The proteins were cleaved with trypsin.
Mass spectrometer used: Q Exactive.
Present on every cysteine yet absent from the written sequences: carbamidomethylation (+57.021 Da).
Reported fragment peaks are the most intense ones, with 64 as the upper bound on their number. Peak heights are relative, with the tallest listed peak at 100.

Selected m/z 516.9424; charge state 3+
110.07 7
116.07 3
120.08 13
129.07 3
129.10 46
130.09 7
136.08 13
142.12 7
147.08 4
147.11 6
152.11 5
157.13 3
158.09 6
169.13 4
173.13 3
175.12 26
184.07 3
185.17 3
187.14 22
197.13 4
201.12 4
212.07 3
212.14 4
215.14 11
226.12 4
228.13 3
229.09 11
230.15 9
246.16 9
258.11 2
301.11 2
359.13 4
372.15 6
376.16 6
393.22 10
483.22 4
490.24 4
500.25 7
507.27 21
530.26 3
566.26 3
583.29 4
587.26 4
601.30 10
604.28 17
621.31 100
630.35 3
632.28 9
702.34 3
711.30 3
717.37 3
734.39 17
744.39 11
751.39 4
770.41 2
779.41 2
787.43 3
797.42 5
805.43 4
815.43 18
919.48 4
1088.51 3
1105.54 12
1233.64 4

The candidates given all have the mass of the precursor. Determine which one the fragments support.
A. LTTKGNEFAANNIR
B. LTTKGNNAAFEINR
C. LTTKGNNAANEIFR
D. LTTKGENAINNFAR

D, which is LTTKGENAINNFAR. b and y ions that find a matching peak: 6 for A, 4 for B, 4 for C and 14 for D.

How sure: secure, 99%
Annotated peaks:
  120.08 imm(F)
  158.09 y1-NH3
  175.12 y1
  187.14 a2
  197.13 b2-H2O
  212.14 int(TK-H2O)
  215.14 b2
  228.13 int(IN)
  229.09 int(NN)
  230.15 int(TK)
  246.16 y2
  301.11 int(GEN)
  372.15 int(GENA)
  376.16 int(NNF)
  393.22 y3
  490.24 y4-NH3
  507.27 y4
  604.28 y5-NH3
  621.31 y5
  630.35 b6
  717.37 y6-NH3
  734.39 y6
  744.39 b7
  787.43 a8
  797.42 b8-H2O
  805.43 y7
  815.43 b8
  919.48 y8
  1088.51 y10-NH3
  1105.54 y10
  1233.64 y11